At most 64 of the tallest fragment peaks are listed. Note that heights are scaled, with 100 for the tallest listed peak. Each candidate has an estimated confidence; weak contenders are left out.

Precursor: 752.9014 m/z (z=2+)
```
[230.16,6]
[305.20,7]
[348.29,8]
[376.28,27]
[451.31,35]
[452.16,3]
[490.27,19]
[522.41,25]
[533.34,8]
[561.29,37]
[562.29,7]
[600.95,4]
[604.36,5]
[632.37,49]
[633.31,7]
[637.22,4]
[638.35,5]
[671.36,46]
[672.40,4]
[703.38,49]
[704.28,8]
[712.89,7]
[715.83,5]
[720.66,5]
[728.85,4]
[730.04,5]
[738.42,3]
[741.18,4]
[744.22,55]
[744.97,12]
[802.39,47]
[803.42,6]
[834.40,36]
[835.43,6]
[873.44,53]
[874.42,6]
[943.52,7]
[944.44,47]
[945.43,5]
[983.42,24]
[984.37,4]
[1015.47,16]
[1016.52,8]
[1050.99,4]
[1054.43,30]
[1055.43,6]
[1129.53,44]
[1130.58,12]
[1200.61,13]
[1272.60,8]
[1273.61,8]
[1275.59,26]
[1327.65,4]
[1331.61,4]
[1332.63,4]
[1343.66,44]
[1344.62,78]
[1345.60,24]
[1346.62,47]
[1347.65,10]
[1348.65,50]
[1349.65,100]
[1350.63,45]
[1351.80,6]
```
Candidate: [+304.2071]-ANAAAMC[+45.9877]AK[+304.2071], 99%
Modified residues: a TMTpro tag on the N-terminus, methylthio (MMTS) blocking on C7 and a TMTpro tag on K9
Calculated mass: 1503.7857 Da
Precursor mass error: +1.7 ppm
Explained intensity: 57%
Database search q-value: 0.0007
Species: Homo sapiens
Order not fixed by the main ion series: none
Peak assignments: 348.29 (a1), 376.28 (b1), 451.31 (y1), 452.16 (y1+i), 490.27 (b2), 522.41 (y2), 533.34 (a3), 561.29 (b3), 562.29 (b3+i), 604.36 (a4), 632.37 (b4), 633.31 (b4+i), 671.36 (y3), 672.40 (y3+i), 703.38 (b5), 704.28 (b5+i), 744.22 (parent-H2O^2), 802.39 (y4), 803.42 (y4+i), 834.40 (b6), 835.43 (b6+i), 873.44 (y5), 874.42 (y5+i), 944.44 (y6), 945.43 (y6+i), 983.42 (b7), 984.37 (b7+i), 1015.47 (y7), 1016.52 (y7+i), 1054.43 (b8), 1055.43 (b8+i), 1129.53 (y8), 1130.58 (y8+i)

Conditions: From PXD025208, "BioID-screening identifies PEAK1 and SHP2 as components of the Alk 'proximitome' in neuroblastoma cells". Source species: Homo sapiens. Recorded for this sample: strain: neuroblastoma cell line expressing inducible ALK-BirA*; material: cells; extract: streptavidin pull-down of biotinylated proteins. The enzyme used for digestion was trypsin. Instrument: Orbitrap Fusion Lumos (fragmentation by CID). The fragment scans are low resolution (about ±0.5 m/z).